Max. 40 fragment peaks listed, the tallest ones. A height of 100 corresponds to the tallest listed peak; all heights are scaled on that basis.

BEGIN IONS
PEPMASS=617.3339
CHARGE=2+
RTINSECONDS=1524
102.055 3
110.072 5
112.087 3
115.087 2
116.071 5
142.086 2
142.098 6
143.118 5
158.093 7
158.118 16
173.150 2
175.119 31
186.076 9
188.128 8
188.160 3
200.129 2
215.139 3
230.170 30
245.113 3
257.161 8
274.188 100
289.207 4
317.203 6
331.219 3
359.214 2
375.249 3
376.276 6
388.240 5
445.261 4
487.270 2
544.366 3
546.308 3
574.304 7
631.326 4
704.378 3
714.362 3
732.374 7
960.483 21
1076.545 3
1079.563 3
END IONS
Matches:
1. [+229.1629]-SAGEGTLDVR (confidence 99%)
Modifications: a TMT 6/10/11-plex tag on the N-terminus; Elemental formula: C48[13C]4H89N14[15N]O19; Backbone bonds with an ion: 8 of 9; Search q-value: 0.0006; Order not fixed by the main ion series: L7-D8
Marked peaks:
  274.188 y2
  175.119 y1
  230.170 intact tag
  960.483 b8
  257.161 y2-NH3
  574.304 b4
  732.374 b6
  158.093 y1-NH3
  317.203 b1
  388.240 b2
  631.326 b5
  289.207 a1
  445.261 b3
  546.308 a4
  112.087 imm R-NH3
  215.139 internal TL
  102.055 imm E
  714.362 b6-H2O
  704.378 a6

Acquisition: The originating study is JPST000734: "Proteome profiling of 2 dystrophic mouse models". Organism: Mus musculus. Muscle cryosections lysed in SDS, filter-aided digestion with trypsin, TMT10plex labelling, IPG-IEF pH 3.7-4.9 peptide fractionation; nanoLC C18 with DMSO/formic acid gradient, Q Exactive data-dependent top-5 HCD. Sample details: strain: C57BL/6 background; material: tibialis anterior muscle; health: mixed: healthy and Duchenne muscular dystrophy models; time: 80 weeks of age; multiplexed genotypes: wild type, mdx, mdx52 (3 mice each); fraction: IEF fraction 34. The enzyme used for digestion was trypsin. MS2 spectra: HCD, acquired on Q Exactive.